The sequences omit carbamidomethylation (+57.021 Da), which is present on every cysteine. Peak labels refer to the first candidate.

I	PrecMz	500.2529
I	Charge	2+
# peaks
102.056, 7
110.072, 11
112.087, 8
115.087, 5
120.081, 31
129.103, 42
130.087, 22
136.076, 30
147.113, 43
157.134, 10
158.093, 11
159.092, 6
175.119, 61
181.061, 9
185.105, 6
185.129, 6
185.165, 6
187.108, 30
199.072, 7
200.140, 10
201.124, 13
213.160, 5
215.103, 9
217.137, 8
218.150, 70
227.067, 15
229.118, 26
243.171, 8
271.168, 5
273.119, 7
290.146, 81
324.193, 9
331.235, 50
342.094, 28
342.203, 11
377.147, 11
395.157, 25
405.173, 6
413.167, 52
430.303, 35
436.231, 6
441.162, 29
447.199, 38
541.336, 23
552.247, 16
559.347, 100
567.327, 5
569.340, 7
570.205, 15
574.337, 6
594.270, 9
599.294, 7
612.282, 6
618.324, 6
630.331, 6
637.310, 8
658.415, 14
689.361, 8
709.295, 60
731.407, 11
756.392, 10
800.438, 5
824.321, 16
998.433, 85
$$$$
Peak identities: [(102.06, "immonium E"), (129.10, "y1-H2O"), (130.09, "y1-NH3"), (147.11, "y1"), (199.07, "a2"), (200.14, "y2-H2O"), (201.12, "y2-NH3"), (218.15, "y2"), (227.07, "b2"), (324.19, "internal EVI-H2O"), (331.24, "y3"), (342.09, "b3"), (342.20, "internal EVI"), (413.17, "a4"), (430.30, "y4"), (441.16, "b4"), (541.34, "y5-H2O"), (559.35, "y5"), (570.21, "b5"), (658.42, "y6")]
What it could be:
1. [Gln->pyro-Glu]-QDDVEVIAK (firm, 99%)
Elemental formula: C43H70N10O17
Theoretical neutral mass: 998.4920 Da
Precursor error: -0.8 ppm
Precursor neutral mass: 998.491 Da
Order taken from the database: Q1-D2

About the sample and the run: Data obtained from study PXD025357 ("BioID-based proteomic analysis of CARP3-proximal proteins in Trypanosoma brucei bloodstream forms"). Organism(s): Trypanosoma brucei. Sample conditions: material: cells; time: bloodstream form. Enzyme: trypsin. Spectrometer: Q Exactive. Peaks come from MaxQuant's processed lists, in which most multiply charged fragments are given as 1+.